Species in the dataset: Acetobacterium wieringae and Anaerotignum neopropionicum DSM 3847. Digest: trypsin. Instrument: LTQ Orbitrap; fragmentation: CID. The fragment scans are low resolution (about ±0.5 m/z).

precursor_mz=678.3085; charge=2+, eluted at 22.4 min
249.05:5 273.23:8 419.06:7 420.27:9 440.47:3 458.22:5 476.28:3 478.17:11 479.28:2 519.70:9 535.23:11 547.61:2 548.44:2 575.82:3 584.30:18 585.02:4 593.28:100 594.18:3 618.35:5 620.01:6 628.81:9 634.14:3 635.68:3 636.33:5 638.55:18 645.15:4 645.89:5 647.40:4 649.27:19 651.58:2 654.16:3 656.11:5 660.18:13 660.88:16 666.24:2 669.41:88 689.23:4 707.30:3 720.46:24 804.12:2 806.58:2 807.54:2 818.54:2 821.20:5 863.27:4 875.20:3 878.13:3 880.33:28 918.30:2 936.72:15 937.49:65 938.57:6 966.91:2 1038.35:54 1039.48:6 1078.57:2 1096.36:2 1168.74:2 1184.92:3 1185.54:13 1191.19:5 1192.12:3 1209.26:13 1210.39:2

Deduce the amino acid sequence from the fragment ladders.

The neutral mass is 1354.602 Da for the 2+ precursor at m/z 678.3085.

The y series is read from the C-terminus and starts from water plus a proton (19.018):
y 420.27: +401.25 = residues left unassigned
y 535.23: +114.96 = D
y 649.27: +114.04 = N
y 720.46: +71.19 = A
y 880.33: +159.87 = C(+57.02)
y 937.49: +57.16 = G
y 1038.35: +100.86 = T
y 1185.54: +147.19 = F
Beyond the last y ion, up to the whole peptide (MH+): 170.07 = a gap, perhaps A + V, or G + L/I

b ions: N-terminus first, starting mass one proton (1.007):
b 419.06: +418.05 = residues left unassigned
b 476.28: +57.22 = G
b 636.33: +160.05 = C(+57.02)
b 707.30: +70.97 = A
b 821.20: +113.90 = N
b 1096.36: +275.16 = a gap, perhaps C(+57.02) + D, or F + K/Q, or K/Q + M(+15.99)
b 1209.26: +112.90 = L/I
From: last b ion; to: whole peptide (MH+ - H2O); difference: 128.34 = K/Q

b 1096.36 plus y 420.27 differs from the neutral mass plus two protons by 160.01 = C(+57.02)

These steps get as far as [170.07]FTGC(+57.02)ANDC(+57.02)L(K/Q), leaving the gaps open. Mass does not tell L from I, so L stands for either.

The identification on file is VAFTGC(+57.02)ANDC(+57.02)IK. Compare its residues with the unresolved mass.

The gap of 170.07 is VA, calculated 170.106.
Peptide mass: 1354.601 Da (calculated).

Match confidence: 99%
Ions assigned:
419.06	b4
420.27	y3
458.22	b5-H2O
476.28	b5
519.70	y9^2
535.23	y4
584.30	y10-H2O^2
593.28	y10^2
618.35	b6-H2O
628.81	y11^2
636.33	b6
649.27	y5
669.41	parent-H2O^2
689.23	b7-H2O
707.30	b7
720.46	y6
821.20	b8
863.27	y7-NH3
880.33	y7
918.30	b9-H2O
937.49	y8
938.57	y8 iso1
1038.35	y9
1039.48	y9 iso1
1096.36	b10
1185.54	y10
1209.26	b11
1210.39	b11 iso1